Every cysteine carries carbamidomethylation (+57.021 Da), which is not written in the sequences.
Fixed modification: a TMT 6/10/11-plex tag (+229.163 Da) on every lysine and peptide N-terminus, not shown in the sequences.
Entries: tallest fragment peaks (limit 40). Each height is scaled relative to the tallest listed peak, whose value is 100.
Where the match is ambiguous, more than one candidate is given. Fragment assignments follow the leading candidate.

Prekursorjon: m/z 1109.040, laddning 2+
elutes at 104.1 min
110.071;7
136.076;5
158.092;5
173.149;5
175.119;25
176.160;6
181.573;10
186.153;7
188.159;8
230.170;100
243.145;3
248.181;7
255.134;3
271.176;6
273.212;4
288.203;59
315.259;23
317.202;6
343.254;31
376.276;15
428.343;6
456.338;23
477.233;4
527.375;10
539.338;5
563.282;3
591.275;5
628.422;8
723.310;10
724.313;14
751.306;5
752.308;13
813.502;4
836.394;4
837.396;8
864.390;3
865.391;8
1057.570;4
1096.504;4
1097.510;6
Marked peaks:
136.076 Y immonium
158.092 y1-NH3
175.119 y1
230.170 tag ion
271.176 y2-NH3
288.203 y2
315.259 a1
343.254 b1
428.343 a2
456.338 b2
527.375 b3
628.422 b4
813.502 b6
1057.570 b8
1096.504 y9-CH4SO
Sequence: LLATGQEDSSCM[Oxidation]LYDIR (confidence 99%)
Modified residues: oxidation on M12; Formula: C90[13C]4H154N23[15N]O33S2; Matched intensity: 65%; Backbone bonds with an ion: 8 of 16; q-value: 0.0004; Taxon: Mus musculus; Observed mass: 2216.065 Da

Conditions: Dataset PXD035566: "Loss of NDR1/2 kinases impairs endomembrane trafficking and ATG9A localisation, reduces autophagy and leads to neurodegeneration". Sample organism: Mus musculus. Sample details: strain: C57BL/6J background; material: hippocampus; time: postnatal day 20; extract: total proteome (phospho-enrichment flow-through), high-pH reversed-phase fraction; tmt mix: 5 control and 5 Ndr1/2 double knockout hippocampi; fraction: high-pH fraction 4. Digestion was done with trypsin. The measurements used Orbitrap Eclipse as the mass spectrometer and HCD for fragmentation.